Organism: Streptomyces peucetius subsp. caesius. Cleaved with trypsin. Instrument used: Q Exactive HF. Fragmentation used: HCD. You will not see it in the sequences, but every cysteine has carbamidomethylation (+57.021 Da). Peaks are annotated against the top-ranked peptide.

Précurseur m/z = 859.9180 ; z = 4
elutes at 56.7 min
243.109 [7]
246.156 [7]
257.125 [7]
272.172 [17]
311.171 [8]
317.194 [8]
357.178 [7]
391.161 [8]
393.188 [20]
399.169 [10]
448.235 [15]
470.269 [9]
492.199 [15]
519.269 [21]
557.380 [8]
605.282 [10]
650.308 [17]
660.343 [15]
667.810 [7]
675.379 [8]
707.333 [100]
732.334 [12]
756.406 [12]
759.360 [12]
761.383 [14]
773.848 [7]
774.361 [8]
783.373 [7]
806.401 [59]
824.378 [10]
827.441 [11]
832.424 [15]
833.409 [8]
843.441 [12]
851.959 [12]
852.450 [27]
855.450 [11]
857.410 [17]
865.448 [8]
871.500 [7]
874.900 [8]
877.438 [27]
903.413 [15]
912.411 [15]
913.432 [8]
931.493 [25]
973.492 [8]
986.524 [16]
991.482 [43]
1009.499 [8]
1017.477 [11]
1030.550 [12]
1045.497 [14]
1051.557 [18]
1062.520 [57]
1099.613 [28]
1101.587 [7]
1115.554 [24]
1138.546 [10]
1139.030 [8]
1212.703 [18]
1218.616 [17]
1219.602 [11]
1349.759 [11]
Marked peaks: 246.156 = y2, 317.194 = y3, 448.235 = y4, 519.269 = y5, 650.308 = y6, 707.333 = y7, 806.401 = y8, 877.438 = y9, 991.482 = y10, 1062.520 = y11, 1218.616 = y13, 393.188 = b4, 667.810 = b13++, 732.334 = b14++, 912.411 = b18++, 1017.477 = b20++, 1138.546 = b23++, 759.360 = b23+++, 1045.497 = y11-NH3, 773.848 = b15-H2O++, 824.378 = b16-H2O++, 874.900 = b17-H2O++, 903.413 = b18-H2O++, 243.109 = int. GQG, 257.125 = int. ANA, 357.178 = int. TTGP
Matches:
#1 TPGHPEYGHTTGVETTTGPLGQGVANAVGMAMAAR [very high]
Chemical formula: C145H230N44O49S2; Monoisotopic mass: 3435.6300 Da; Explained intensity: 53%; Backbone bonds with an ion: 17 of 34; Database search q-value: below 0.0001; Protein match: Transketolase (tkt, A0ABY6I696); Species: Streptomyces peucetius